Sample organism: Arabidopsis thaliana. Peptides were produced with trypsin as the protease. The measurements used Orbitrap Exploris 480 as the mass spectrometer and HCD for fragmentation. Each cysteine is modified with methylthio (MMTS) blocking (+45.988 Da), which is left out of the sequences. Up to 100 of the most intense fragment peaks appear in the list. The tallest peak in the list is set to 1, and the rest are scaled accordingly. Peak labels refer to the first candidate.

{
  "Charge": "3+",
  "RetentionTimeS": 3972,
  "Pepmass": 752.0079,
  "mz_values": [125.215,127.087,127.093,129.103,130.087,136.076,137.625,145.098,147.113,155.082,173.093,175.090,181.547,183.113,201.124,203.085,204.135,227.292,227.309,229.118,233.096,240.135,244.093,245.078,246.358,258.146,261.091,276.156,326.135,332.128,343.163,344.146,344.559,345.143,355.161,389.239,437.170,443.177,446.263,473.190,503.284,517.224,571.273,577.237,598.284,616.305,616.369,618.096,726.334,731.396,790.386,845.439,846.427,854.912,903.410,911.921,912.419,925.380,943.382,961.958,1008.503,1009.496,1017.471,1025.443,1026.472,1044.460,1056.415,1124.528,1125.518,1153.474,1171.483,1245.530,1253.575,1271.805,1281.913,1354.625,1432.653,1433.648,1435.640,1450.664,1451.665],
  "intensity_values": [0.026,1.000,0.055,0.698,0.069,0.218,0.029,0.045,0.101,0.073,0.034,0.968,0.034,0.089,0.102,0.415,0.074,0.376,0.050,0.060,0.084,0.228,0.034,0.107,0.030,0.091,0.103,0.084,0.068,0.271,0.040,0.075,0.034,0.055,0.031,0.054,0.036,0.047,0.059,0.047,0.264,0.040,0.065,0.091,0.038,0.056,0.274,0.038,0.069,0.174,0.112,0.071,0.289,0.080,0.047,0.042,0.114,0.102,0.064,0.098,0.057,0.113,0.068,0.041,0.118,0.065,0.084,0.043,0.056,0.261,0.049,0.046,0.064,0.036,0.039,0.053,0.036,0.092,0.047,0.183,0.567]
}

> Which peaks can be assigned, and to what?
129.103	y1-H2O
130.087	y1-NH3
136.076	Imm-Y
147.113	y1
175.090	a2
201.124	int. EV-CO
203.085	b2
229.118	int. EV
233.096	int. ME-CO
245.078	int. DE
258.146	y2-H2O
261.091	int. ME
276.156	y2
326.135	int. EVD-H2O
332.128	b3
343.163	int. DIGG
344.146	int. EVD
389.239	y3
443.177	int. PTED
446.263	y4
473.190	int. EVDE
503.284	y5
616.369	y6
726.334	y13^2
731.396	y7
790.386	y14^2
846.427	y8
854.912	y15^2
903.410	y16-H2O^2
912.419	y16^2
961.958	y17^2
1009.496	y9
1017.471	y18-H2O^2
1026.472	y18^2
1124.528	y10
1245.530	b11
1253.575	y11
1354.625	y12
1433.648	y13-H2O
1451.665	y13

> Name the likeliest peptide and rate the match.
  AMEVDEKPTEDYN(+0.98)DIGGLEK	0.98

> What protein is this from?
26S proteasome regulatory subunit 6A homolog B (RPT5B, O04019), residues 158 to 177 (not unique: other genes encoding it, 5).